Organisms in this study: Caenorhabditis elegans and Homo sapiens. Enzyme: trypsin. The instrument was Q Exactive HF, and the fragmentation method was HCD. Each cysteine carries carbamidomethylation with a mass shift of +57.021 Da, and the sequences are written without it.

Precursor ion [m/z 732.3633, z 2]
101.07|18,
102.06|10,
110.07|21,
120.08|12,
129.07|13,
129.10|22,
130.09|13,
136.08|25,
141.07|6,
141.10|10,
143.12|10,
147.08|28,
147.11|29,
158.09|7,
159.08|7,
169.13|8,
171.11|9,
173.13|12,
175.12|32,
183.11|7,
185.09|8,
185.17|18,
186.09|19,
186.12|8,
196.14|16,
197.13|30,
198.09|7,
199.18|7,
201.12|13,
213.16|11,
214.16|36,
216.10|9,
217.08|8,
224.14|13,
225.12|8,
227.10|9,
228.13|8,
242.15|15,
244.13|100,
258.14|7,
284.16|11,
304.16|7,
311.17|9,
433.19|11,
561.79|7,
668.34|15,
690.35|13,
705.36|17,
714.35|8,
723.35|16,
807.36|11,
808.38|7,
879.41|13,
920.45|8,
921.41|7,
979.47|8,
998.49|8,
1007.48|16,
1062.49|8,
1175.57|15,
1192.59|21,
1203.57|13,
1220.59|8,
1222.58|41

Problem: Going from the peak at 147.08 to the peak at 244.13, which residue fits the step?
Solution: That is a gap of 97.05, so it matches proline (P) (residue mass 97.05).

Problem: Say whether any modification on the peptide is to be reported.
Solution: No modification to report.

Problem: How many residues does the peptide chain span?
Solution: 12 residues in total.

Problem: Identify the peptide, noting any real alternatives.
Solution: QLSQSLDREYPQ - confident, 99%

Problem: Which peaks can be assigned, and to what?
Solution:
101.07  a1
102.06  E immonium
129.07  y1-H2O
136.08  Y immonium
147.08  y1
173.13  internal LS-CO
183.11  internal LS-H2O
198.09  internal SQ-H2O
201.12  internal LS
214.16  a2
216.10  internal SQ
224.14  b2-H2O
225.12  b2-NH3
227.10  y2-NH3
242.15  b2
244.13  y2
311.17  b3-H2O
723.35  precursor-H2O²⁺
807.36  y6
920.45  y7
1007.48  y8
1192.59  a10
1203.57  b10-NH3
1220.59  b10
1222.58  y10